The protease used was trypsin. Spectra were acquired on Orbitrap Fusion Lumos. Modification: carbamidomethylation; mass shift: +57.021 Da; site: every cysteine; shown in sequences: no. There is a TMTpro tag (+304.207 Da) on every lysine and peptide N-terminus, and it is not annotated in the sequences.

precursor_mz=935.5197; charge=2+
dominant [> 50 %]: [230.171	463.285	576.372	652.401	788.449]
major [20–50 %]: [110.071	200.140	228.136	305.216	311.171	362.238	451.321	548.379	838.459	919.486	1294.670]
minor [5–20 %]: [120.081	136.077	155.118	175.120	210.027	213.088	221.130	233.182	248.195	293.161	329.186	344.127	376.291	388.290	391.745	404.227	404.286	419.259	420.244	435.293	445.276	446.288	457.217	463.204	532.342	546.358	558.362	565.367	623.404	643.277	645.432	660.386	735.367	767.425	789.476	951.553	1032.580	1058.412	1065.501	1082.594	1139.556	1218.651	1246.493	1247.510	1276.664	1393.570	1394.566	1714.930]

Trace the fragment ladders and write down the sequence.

Neutral mass 1869.025 Da (precursor m/z 935.5197, 2+).

From the C-terminus, the y series, with water plus one proton (19.018) as its origin:
y1 451.321: +432.303 = K(+304.21)
y2 565.367: +114.046 = N
y3 652.401: +87.034 = S
y4 767.425: +115.024 = D
y5 838.459: +71.034 = A
y6 951.553: +113.094 = L/I
y7 1082.594: +131.041 = M
y9 1294.670: +212.076 = a gap consistent with D + P
MH+ exceeds the last y ion by 575.36, corresponding to an unread stretch

b series (read from the N-terminus; start 1.007, a proton):
b1 362.238: +361.231 = G with the terminal +304.21
b2 463.285: +101.047 = T
b3 576.372: +113.087 = L/I
b5 788.449: +212.077 = a gap consistent with D + P
b6 919.486: +131.037 = M
b7 1032.580: +113.094 = L/I
b(n) 1218.651: +186.071 = a gap consistent with W, or A + D, or E + G
The gap from the last b ion to the whole peptide (MH+, less water) is 633.37, which corresponds to an unread stretch

What the steps support is GTL<gap 212.077>MLADSNK; they leave the rest open. L = Leu or Ile.

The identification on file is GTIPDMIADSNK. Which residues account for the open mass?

Gap 212.077 -> PD (212.080)
Its calculated mass is 1869.016 Da, and the precursor gives 1869.025.

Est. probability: 99%
Ion assignments:
b2 463.285
b3 576.372
b5 788.449
y3 652.401
tag ion 305.216
y9 1294.670
a3 548.379
y1 451.321
y5 838.459
b1 362.238
b6 919.486
a2 435.293
int. PDM 344.127
y4 767.425
y7 1082.594
b3-H2O 558.362
b2-H2O 445.276
y2 565.367
b7 1032.580
int. PD 213.088
y6 951.553
b9 1218.651
int. IPDM 457.217
int. PDMIAD 643.277
y9-H2O 1276.664